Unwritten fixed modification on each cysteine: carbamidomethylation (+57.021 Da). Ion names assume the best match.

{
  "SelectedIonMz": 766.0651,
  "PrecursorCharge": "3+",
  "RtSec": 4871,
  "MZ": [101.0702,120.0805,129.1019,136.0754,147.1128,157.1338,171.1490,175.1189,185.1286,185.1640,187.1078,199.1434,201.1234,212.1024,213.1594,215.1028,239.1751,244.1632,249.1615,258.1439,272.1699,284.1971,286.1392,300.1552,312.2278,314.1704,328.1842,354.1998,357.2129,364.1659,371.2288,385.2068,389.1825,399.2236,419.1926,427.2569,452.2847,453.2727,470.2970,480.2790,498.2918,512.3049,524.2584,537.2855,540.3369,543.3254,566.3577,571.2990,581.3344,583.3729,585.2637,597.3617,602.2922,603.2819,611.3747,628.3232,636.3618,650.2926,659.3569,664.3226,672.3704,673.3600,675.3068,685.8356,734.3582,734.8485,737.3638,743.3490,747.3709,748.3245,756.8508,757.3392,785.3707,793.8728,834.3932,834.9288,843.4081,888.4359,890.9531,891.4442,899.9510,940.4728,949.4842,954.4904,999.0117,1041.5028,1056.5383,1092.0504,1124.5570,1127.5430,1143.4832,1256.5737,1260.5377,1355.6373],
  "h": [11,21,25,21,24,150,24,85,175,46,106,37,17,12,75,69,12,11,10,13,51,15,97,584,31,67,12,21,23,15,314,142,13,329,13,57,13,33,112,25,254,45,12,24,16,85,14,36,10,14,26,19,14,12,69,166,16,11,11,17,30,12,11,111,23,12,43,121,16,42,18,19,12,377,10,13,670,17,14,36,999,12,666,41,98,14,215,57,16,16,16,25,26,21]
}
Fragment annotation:
a2: 157.1338
VV-28 internal: 171.1490
y1: 175.1189
b2: 185.1286
VI-28 internal: 185.1640
DV-28 internal: 187.1078
VV internal: 199.1434
VT internal: 201.1234
NP internal: 212.1024
VI internal: 213.1594
DV internal: 215.1028
ADV internal: 286.1392
b3: 300.1552
VVI internal: 312.2278
DVV internal: 314.1704
a4: 371.2288
ADVV internal: 385.2068
b4: 399.2236
DVVI internal: 427.2569
a5: 470.2970
b5-18: 480.2790
b5: 498.2918
y5: 543.3254
y10(2+): 571.2990
b6: 611.3747
y11(2+): 628.3232
y6: 672.3704
y12(2+): 685.8356
y13(2+): 743.3490
y14(2+): 793.8728
y15(2+): 843.4081
y8: 888.4359
y16-17(2+): 891.4442
y16(2+): 899.9510
y17-18(2+): 940.4728
y17(2+): 949.4842
y18(2+): 999.0117
y19(2+): 1056.5383
y20(2+): 1092.0504
Suggested sequence: LADVVIVTDDNPRSEEPASIR (99%)
PTMs: none
Elemental formula: C97H162N28O36
Theoretical neutral mass: 2295.1707 Da
Error: +1.2 ppm
Intensity explained: 86%
Bond coverage: 15 of 20
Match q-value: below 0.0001
Precursor neutral mass: 2295.173 Da
Stretches of unproven order: P12-R13, S14-E15, P17-I20

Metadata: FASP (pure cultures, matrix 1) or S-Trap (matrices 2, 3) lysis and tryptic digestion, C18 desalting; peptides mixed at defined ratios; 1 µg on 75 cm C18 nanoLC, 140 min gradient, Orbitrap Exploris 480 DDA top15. The protease used was trypsin. Spectra were acquired by HCD fragmentation; the instrument was Orbitrap Exploris 480.